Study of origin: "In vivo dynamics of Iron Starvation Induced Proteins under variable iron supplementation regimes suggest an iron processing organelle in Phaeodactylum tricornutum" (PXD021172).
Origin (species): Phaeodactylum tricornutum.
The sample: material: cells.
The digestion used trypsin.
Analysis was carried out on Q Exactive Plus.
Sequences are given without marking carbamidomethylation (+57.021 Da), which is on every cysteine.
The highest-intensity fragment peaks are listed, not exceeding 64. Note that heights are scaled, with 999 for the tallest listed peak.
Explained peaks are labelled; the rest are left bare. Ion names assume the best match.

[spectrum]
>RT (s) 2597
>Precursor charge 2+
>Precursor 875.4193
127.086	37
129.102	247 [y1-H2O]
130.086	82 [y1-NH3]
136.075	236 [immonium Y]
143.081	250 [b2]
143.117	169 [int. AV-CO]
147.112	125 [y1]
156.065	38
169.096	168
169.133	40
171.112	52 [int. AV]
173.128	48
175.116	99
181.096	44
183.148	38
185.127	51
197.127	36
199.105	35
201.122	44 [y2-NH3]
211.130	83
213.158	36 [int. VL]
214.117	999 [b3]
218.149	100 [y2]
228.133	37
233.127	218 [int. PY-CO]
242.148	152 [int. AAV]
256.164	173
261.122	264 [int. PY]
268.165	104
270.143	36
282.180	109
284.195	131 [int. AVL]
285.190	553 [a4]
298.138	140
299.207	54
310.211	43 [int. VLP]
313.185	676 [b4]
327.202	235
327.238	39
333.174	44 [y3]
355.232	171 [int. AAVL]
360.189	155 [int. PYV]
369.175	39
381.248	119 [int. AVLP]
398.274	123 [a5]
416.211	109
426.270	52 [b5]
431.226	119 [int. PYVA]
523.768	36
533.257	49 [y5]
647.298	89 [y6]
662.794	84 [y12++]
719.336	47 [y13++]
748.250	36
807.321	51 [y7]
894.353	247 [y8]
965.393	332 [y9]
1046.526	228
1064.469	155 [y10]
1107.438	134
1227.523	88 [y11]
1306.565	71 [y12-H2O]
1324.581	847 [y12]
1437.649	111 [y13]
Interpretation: AAAVLPYVASCNAEDAK [90%]
Mods: only the fixed ones
Precursor mass error: -9.3 ppm
Bonds covered: 14 of 16
From protein: Iron starvation induced protein (ISIP2A, B7FYL2)
Species: Phaeodactylum tricornutum
Measured neutral mass: 1748.824 Da
Termini: one end was not made by the enzyme